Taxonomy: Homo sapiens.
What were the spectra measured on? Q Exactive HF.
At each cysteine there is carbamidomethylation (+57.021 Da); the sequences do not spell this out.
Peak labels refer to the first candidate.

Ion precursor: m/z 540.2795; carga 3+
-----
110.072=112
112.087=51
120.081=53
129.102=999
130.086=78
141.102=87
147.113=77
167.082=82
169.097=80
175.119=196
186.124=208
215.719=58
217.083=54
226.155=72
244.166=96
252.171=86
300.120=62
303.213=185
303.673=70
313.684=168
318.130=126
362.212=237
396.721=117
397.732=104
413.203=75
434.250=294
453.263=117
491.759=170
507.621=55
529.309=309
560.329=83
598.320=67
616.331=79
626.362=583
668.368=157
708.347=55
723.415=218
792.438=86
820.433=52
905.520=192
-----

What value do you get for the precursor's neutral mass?
Applying (m/z − 1.00728) × 3 yields 1617.817 Da.

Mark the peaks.
175.119: y1, 303.213: y2, 529.309: y4, 626.362: y5, 313.684: y5^2, 723.415: y6, 362.212: y6^2, 186.124: b2, 616.331: b6, 792.438: y7-H3PO4, 396.721: y7-H3PO4^2, 905.520: y8-H3PO4, 453.263: y8-H3PO4^2, 560.329: y10-H3PO4^2, 668.368: y12-H3PO4^2, 708.347: y12-H2O^2, 169.097: b2-NH3, 598.320: b6-H2O, 507.621: precursor-H3PO4^3, 217.083: internal-SE, 300.120: internal-SET-H2O, 318.130: internal-SET, 112.087: immonium R-NH3

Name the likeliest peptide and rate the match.
GKSETILS(+79.97)PPPEKR - very strong